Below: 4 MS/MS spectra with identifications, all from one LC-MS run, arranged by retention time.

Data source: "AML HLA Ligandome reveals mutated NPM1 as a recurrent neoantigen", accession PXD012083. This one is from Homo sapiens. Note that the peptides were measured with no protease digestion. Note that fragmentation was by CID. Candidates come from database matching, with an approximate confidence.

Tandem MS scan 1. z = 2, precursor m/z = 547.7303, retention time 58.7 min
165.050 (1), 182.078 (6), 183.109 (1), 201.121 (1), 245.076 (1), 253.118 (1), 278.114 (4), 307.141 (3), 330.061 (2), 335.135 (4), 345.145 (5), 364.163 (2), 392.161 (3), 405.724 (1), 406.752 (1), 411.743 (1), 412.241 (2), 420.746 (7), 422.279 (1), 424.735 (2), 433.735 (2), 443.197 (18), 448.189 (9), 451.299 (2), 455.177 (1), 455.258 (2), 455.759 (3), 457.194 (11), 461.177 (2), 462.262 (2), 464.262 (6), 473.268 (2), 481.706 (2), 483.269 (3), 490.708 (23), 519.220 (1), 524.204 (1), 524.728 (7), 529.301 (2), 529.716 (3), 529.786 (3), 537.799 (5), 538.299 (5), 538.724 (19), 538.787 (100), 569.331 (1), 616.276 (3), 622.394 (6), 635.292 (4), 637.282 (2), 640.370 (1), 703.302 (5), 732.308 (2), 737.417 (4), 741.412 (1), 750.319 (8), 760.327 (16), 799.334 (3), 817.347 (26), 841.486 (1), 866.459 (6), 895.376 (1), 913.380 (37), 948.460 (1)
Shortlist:
* GGYGGSRDYY (confident)
Fragment matches: b9 = 913.380, y7 = 817.347, y8++ = 490.708, p-H2O++ = 538.724, y6 = 760.327, b9++ = 457.194, b9-H2O++ = 448.189, b8 = 750.319, y2 = 345.145, y5 = 703.302, b7 = 635.292, b3 = 278.114, b4 = 335.135, a4 = 307.141, y7-H2O = 799.334, y4 = 616.276, b6-H2O = 461.177, y8-H2O++ = 481.706, b8-H2O = 732.308, b9-H2O = 895.376, y9++ = 519.220

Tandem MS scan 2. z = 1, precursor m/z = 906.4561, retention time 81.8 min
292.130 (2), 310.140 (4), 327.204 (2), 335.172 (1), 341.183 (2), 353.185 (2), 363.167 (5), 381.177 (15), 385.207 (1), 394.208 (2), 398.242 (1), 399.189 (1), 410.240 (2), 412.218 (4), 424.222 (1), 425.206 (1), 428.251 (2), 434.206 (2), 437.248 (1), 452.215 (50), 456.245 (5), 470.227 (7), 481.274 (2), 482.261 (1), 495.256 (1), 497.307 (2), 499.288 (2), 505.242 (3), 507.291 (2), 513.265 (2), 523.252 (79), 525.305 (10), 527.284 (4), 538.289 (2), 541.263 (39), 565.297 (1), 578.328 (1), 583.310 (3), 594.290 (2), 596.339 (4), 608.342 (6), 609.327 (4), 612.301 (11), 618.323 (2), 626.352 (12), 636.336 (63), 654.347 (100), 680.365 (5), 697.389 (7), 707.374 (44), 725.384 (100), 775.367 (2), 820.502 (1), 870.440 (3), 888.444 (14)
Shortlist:
* EPTAAAIAY (fairly confident)
Fragment matches: b7 = 654.347, b8 = 725.384, b6-H2O = 523.252, b7-H2O = 636.336, b5-H2O = 452.215, b8-H2O = 707.374, b6 = 541.263, b4-H2O = 381.177, p-H2O = 888.444, a7 = 626.352, int PTAAAI = 525.305, b5 = 470.227, a8 = 697.389, y7 = 680.365, int PTAAA = 412.218, int AAAI = 327.204, a6 = 513.265, int PTAA = 341.183, b4 = 399.189, y4 = 437.248

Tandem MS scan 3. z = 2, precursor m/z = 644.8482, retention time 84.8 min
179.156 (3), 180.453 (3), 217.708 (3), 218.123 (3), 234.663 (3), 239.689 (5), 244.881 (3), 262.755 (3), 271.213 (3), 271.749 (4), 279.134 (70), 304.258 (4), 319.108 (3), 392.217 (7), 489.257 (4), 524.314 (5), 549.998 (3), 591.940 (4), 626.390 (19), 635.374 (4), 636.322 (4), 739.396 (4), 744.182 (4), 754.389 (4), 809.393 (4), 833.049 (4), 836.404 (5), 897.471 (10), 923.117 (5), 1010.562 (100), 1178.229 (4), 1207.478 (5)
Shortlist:
* APGKGLSQSALPY (fairly confident)
Fragment matches: b11 = 1010.562, y2 = 279.134, b10 = 897.471, y3 = 392.217, b6 = 524.314, p-NH3++ = 636.322, b8 = 739.396

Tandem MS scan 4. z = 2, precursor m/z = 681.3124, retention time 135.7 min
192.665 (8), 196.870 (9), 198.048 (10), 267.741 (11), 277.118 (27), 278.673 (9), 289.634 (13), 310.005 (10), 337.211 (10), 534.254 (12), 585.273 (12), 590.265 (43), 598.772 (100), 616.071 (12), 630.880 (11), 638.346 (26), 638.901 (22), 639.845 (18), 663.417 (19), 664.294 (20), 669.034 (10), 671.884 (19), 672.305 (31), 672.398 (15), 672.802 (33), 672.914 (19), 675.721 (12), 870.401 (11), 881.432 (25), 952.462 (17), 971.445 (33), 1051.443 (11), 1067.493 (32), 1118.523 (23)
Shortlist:
* WGFTKFNADEF (confident)
Fragment matches: b10++ = 598.772, b10-NH3++ = 590.265, y8 = 971.445, p-NH3++ = 672.802, b9 = 1067.493, p-H2O++ = 672.305, y2-H2O = 277.118, b7 = 881.432, y9 = 1118.523, b8 = 952.462, b9++ = 534.254, y7 = 870.401